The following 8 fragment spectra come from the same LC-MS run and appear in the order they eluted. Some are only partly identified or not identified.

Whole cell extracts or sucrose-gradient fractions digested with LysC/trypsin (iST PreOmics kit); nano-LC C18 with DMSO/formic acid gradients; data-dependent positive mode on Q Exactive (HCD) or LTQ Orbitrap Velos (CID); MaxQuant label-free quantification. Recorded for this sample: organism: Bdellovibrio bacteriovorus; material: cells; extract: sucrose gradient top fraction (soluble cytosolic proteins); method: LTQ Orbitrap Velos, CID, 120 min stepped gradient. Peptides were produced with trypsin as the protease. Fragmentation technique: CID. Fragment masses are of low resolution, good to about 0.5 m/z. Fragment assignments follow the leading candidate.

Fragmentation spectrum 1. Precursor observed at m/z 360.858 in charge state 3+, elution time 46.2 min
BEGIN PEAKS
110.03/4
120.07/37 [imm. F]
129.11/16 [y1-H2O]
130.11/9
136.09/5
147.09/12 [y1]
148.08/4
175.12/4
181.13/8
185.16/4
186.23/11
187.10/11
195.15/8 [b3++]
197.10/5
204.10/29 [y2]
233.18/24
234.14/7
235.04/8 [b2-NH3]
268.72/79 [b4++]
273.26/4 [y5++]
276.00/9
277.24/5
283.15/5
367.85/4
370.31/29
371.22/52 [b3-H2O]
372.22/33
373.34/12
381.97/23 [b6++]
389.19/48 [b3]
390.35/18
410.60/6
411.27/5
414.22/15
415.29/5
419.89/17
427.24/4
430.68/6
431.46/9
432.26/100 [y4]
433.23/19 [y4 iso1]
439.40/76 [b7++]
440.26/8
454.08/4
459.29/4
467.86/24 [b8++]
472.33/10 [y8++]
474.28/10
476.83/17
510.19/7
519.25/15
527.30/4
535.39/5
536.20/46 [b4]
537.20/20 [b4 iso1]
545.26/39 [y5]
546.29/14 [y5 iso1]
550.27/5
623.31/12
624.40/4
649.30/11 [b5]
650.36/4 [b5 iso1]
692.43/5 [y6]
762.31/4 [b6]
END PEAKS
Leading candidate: HNHFLLN(deam)GK [0.98]
Protein match: Small ribosomal subunit protein uS4A (rpsD1, Q6MJ35); Protein's organism: Bdellovibrio bacteriovorus; Neutral mass: 1079.552 Da; Residues whose order the peaks leave open: N2-H3

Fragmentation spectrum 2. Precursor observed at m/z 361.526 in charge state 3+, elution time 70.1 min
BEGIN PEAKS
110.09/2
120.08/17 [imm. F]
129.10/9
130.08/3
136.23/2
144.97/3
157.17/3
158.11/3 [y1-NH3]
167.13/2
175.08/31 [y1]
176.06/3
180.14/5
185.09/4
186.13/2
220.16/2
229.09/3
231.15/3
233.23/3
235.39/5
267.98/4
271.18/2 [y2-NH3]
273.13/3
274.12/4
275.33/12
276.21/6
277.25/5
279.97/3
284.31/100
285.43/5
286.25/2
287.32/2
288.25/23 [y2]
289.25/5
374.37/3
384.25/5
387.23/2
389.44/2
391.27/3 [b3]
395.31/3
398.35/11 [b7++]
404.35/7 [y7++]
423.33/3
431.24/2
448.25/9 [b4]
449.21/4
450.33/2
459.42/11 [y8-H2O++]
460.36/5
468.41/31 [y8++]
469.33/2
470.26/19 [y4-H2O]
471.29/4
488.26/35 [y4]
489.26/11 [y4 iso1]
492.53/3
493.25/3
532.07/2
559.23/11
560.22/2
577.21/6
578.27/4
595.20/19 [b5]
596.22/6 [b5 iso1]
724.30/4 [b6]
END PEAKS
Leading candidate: FKN(deam)GFEALR [0.95]
Neutral mass: 1081.556 Da; Residues whose order the peaks leave open: none

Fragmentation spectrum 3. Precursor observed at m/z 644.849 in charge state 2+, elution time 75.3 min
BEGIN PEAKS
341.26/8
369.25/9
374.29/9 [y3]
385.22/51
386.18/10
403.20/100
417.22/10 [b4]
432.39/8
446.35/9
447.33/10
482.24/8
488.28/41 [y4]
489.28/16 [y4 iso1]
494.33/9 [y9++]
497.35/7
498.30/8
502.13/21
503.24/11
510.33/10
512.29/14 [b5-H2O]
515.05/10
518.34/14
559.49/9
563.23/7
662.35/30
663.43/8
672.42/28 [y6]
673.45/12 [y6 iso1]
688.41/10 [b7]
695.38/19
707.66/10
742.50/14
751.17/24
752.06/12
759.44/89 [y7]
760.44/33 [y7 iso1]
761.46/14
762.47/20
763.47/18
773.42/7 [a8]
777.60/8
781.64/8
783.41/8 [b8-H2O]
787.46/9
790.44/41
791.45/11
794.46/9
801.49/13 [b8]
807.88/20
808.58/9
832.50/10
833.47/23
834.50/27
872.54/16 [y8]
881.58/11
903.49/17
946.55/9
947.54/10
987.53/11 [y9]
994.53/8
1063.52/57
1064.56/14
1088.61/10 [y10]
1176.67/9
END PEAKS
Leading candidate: VTTN(deam)ISALNAQR [0.75]; VTTN(deam)ISAINAQR [0.25]
Mass alone cannot separate the I and L versions.
Neutral mass: 1287.683 Da

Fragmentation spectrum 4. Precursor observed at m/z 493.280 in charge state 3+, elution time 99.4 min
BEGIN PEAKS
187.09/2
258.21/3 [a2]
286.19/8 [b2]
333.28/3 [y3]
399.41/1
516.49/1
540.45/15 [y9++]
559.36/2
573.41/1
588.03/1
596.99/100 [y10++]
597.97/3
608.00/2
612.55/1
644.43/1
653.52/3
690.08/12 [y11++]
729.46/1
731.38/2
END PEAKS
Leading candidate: VWIYK(cam)GDILSAR [0.75]; something else [0.25]
Neutral mass: 1476.818 Da

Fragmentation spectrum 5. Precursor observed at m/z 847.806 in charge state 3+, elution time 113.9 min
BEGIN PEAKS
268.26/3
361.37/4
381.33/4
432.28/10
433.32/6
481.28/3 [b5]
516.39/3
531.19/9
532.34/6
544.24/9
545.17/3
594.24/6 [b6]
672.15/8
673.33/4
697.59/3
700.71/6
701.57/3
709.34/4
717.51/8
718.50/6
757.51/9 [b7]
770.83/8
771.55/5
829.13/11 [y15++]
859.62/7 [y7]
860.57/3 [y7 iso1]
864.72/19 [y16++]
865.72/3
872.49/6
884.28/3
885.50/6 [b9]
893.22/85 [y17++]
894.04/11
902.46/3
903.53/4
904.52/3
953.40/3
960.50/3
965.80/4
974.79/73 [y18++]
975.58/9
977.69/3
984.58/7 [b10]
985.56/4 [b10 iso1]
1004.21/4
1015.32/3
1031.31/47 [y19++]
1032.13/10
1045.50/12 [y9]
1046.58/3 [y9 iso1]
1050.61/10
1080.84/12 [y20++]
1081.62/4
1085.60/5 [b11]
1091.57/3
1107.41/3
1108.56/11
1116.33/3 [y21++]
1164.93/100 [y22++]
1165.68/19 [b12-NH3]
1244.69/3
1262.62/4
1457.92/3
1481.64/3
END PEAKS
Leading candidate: NVPAVIYGAVTPTNVSVGEK(cam)EIVK [0.50]; NVPAVIYGAVTPTNVSVGEKEIVK(cam) [0.10]; NVPAVIYGAVTPTNVSVGEKE(cam)IVK [0.10]; something else [0.30]
Too few site-determining ions to place the modification firmly.
Neutral mass: 2540.396 Da

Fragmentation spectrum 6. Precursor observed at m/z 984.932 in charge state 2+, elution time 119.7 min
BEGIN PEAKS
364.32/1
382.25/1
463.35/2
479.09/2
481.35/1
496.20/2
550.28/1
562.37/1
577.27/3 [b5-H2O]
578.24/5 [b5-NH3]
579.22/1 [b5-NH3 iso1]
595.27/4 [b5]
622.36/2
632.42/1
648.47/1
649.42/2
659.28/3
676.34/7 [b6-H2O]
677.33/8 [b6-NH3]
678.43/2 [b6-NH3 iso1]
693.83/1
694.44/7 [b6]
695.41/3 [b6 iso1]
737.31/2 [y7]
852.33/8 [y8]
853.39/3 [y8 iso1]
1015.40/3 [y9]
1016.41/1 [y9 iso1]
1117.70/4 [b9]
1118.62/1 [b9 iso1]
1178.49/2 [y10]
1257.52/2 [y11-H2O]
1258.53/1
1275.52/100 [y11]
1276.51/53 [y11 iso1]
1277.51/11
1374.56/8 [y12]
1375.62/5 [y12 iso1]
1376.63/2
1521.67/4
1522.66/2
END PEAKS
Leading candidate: VNSFFVPYYN(deam)DDSGSEK [0.98]
Neutral mass: 1967.849 Da; Residues whose order the peaks leave open: V1-F5, D11-K17

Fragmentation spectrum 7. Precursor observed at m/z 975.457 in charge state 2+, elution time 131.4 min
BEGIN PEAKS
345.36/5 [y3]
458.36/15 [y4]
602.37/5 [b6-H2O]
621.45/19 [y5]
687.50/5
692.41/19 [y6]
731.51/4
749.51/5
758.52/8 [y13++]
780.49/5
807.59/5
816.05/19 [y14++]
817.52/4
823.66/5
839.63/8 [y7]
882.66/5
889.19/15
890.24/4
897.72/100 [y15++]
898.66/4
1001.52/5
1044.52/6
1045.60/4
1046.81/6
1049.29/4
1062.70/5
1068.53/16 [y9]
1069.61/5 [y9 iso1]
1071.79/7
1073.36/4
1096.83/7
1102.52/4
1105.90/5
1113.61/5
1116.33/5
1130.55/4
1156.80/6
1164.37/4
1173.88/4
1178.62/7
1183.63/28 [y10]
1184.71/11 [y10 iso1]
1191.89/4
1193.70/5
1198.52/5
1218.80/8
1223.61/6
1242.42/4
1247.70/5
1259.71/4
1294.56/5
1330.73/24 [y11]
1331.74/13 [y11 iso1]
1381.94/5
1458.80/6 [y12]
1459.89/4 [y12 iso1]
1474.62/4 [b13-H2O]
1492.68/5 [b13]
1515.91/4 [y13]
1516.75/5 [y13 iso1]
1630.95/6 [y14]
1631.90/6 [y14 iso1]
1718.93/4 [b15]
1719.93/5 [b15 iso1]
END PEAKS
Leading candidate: GVYN(deam)GQFDDNFAYLLGR [0.85]; GVYNGQ(deam)FDDNFAYLLGR [0.10]
Too few site-determining ions to place the modification firmly.
Neutral mass: 1948.899 Da; Residues whose order the peaks leave open: G1-V2, D9-N10, G16-R17

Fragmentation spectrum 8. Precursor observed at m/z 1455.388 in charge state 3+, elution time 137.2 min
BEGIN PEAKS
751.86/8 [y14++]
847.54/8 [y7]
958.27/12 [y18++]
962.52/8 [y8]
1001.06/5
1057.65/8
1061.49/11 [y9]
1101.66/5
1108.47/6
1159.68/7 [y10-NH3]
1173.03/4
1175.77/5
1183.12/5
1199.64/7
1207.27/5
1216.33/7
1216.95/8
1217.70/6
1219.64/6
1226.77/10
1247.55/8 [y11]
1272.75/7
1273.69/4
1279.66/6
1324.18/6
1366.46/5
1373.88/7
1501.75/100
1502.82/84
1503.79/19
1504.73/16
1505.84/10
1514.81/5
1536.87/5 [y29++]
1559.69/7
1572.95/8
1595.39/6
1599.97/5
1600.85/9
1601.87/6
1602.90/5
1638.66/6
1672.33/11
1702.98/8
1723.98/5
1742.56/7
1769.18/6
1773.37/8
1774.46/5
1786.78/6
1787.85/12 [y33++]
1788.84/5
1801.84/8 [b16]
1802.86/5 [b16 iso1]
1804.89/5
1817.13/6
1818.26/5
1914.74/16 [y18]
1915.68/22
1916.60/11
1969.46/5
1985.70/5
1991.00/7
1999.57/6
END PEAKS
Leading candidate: FNTINTVSYDHPDPSIFTVLTSPSEVPGTAN(deam)VDFAIFPPR [0.65]; something else [0.35]
Neutral mass: 4363.142 Da